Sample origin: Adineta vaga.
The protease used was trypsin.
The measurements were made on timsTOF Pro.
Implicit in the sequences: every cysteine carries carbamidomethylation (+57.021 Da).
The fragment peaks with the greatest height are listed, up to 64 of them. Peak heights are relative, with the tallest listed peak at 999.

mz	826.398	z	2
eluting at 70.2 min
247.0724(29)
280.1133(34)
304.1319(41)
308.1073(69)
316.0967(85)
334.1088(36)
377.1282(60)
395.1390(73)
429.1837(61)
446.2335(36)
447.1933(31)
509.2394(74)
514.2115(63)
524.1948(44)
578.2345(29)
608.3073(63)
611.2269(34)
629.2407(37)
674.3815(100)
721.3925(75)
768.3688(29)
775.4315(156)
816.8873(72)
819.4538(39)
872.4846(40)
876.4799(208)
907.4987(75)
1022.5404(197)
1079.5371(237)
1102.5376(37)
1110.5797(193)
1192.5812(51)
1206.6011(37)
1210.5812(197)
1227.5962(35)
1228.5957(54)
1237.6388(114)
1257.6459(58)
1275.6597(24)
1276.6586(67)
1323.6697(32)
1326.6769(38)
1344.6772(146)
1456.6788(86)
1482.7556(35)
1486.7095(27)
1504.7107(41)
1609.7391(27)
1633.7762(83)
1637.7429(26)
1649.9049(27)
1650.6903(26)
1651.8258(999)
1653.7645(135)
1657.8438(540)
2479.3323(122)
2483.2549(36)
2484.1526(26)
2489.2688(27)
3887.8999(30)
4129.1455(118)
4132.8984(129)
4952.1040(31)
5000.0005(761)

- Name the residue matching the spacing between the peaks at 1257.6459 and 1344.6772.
  Taking the difference yields 87.0313, in agreement with serine (S), residue mass 87.0320.

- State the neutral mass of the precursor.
  Result 1650.781 Da; calc: (m/z − 1.00728) × 2.

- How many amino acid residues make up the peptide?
  Residues: 14.

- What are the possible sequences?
  * FCSFSFTTSGELIR | 0.99

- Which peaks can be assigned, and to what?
  a(2) = 280.1133, b(2) = 308.1073, b(3)-H2O = 377.1282, b(3) = 395.1390, b(4)-H2O = 524.1948, b(5)-H2O = 611.2269, b(5) = 629.2407, y(6) = 674.3815, y(7) = 775.4315, y(8) = 876.4799, y(10) = 1110.5797, y(11) = 1257.6459, y(12)-H2O = 1326.6769, y(12) = 1344.6772, y(13)-H2O = 1486.7095, y(13) = 1504.7107

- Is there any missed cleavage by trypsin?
  No, none.

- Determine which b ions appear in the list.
  b2, b3 and b5.

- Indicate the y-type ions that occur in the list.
  y6, y7, y8, y10, y11, y12 and y13.